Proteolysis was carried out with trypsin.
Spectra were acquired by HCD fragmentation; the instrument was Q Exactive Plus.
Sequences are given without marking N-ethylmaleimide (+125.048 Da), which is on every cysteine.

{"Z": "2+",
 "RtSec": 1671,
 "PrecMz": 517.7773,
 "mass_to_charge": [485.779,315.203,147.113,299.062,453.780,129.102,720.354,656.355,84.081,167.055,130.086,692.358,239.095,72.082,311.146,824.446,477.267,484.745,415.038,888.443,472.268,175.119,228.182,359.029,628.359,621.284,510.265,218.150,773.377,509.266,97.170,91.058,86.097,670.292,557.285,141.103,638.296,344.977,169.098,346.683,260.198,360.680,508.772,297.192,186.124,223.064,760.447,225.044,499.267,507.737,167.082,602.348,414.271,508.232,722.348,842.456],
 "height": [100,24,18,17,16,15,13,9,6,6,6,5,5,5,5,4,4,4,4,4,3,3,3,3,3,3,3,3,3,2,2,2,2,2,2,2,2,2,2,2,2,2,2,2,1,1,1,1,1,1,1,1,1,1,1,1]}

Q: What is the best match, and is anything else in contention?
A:
1. RVM(ox)AM(ox)VPAK - 98%

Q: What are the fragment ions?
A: 72.082 imm V | 84.081 imm K-NH3 | 129.102 y1-H2O | 130.086 y1-NH3 | 147.113 y1 | 218.150 y2 | 228.182 a2 | 297.192 y3-H2O | 311.146 b5^2+ | 315.203 y3 | 360.680 b6^2+ | 414.271 y4 | 485.779 prec-CH4SO^2+ | 508.772 prec-H2O^2+ | 509.266 prec-NH3^2+ | 557.285 b5-CH4SO | 621.284 b5 | 656.355 b6-CH4SO | 692.358 a6 | 720.354 b6 | 824.446 b8-CH4SO | 888.443 b8

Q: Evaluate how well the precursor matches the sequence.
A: Error in ppm: -1.2 (calculated m/z 517.7779).